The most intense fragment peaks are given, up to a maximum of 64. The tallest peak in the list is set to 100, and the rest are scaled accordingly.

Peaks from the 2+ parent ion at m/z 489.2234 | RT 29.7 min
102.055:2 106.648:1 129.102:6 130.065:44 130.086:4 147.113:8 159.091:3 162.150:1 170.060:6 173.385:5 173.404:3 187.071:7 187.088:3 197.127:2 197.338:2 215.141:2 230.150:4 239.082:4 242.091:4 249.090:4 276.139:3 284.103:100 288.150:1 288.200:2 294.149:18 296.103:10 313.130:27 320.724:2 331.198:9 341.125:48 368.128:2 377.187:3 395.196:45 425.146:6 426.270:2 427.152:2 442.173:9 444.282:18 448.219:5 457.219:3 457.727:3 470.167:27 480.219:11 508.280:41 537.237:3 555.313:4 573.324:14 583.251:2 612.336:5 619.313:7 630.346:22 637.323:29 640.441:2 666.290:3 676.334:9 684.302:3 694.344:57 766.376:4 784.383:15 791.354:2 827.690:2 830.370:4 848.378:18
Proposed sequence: WN[Ammonia-loss]GELTM[Oxidation]K
Confidence: 75%
Assignments:
ion	m/z
imm(E)	102.055
y1-H2O+	129.102
y1-NH3+	130.086
y1+	147.113
imm(W)	159.091
int. GE	187.071
int. LT-H2O	197.127
int. LT	215.141
y2-CH4SO+	230.150
int. TM[Oxidation]	249.090
y2-H2O+	276.139
b2+	284.103
y2+	294.149
a3+	313.130
y3-CH4SO+	331.198
b3+	341.125
y3-H2O+	377.187
y3+	395.196
a4+	442.173
y4-CH4SO+	444.282
b4+	470.167
precursor-H2O++	480.219
y4+	508.280
y5-CH4SO+	573.324
b5+	583.251
y5-H2O+	619.313
y6-CH4SO+	630.346
y5+	637.323
b6-H2O+	666.290
y6-H2O+	676.334
b6+	684.302
y6+	694.344
y7+	791.354

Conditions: Sample organism: Ferrimicrobium acidiphilum DSM 19497. The digest was prepared with trypsin. The mass spectrometer used was Orbitrap Fusion, with HCD as the fragmentation method.